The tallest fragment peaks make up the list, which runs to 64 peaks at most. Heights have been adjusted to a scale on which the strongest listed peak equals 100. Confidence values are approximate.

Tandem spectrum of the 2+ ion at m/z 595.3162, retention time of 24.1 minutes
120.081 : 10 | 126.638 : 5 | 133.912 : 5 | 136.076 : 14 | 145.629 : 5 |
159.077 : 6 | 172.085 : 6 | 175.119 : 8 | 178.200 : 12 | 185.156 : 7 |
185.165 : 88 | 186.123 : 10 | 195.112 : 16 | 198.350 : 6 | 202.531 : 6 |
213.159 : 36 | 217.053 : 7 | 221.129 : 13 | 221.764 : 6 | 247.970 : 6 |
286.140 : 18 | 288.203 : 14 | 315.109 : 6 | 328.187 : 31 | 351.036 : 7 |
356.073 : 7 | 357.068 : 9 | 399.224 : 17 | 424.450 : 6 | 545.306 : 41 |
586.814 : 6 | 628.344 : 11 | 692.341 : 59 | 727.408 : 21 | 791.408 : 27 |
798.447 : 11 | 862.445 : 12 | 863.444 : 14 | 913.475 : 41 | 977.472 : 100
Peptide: LVDAVM(ox)GAEIR
Estimated probability: 99%
Mods: oxidation on M6
Elemental formula: C50H88N14O17S
Share of listed intensity explained: 75%
Bonds covered: 7 of 10
Source protein: Protein deacetylase HDAC6 (Hdac6, A0A8I6GM68)
Location: 193-203
Taxon: Rattus norvegicus
Peak annotations:
120.081 : 10 [n/a] | 126.638 : 5 [n/a] | 133.912 : 5 [n/a] | 136.076 : 14 [n/a] | 145.629 : 5 [n/a] |
159.077 : 6 [n/a] | 172.085 : 6 [n/a] | 175.119 : 8 [y1] | 178.200 : 12 [n/a] | 185.156 : 7 [n/a] |
185.165 : 88 [a2] | 186.123 : 10 [n/a] | 195.112 : 16 [n/a] | 198.350 : 6 [n/a] | 202.531 : 6 [n/a] |
213.159 : 36 [b2] | 217.053 : 7 [n/a] | 221.129 : 13 [n/a] | 221.764 : 6 [n/a] | 247.970 : 6 [n/a] |
286.140 : 18 [internal-VDA] | 288.203 : 14 [y2] | 315.109 : 6 [n/a] | 328.187 : 31 [b3] | 351.036 : 7 [n/a] |
356.073 : 7 [n/a] | 357.068 : 9 [n/a] | 399.224 : 17 [b4] | 424.450 : 6 [n/a] | 545.306 : 41 [y5] |
586.814 : 6 [n/a] | 628.344 : 11 [y6-CH4SO] | 692.341 : 59 [y6] | 727.408 : 21 [y7-CH4SO] | 791.408 : 27 [y7] |
798.447 : 11 [y8-CH4SO] | 862.445 : 12 [y8] | 863.444 : 14 [y8 isotope] | 913.475 : 41 [y9-CH4SO] | 977.472 : 100 [y9]

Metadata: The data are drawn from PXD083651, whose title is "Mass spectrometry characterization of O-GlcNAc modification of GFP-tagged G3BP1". Species listed for the study: Homo sapiens and Rattus norvegicus. Sample details: strain: H9c2; material: cardiomyoblast cells, GFP-Trap eluate gel band; genotype: overexpression of human EGFP-G3BP1 (adenovirus); dose: MOI 50; time: 24 h after transduction; medium: DMEM with 10% fetal bovine serum; extract: GFP-Trap pull-down, in-gel trypsin digest; fraction: gel bands a-b (~79 kDa doublet). Proteins were subjected to digestion with trypsin. The measurements used Orbitrap Fusion Lumos as the mass spectrometer and HCD for fragmentation.